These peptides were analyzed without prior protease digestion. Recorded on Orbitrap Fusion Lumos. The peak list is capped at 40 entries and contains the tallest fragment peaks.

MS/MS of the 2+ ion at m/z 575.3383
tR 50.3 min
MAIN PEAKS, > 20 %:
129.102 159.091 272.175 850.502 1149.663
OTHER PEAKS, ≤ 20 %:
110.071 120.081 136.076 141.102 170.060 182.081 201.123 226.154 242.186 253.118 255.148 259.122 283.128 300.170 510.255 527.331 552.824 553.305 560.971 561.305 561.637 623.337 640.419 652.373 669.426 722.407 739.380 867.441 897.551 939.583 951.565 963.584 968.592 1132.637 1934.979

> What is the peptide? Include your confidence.
WLKVIKEAY
Match probability: 99%

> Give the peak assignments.
imm Y (136.08); imm W (159.09); y1 (182.08); int(LK) (242.19); y2 (253.12); a2 (272.18); b2 (300.17); y4 (510.26); b4 (527.33); y5 (623.34); b5 (640.42); y6 (722.41); y7 (850.50); b7 (897.55); b8-17 (951.57); y8 (963.58); b8 (968.59); p (1149.66)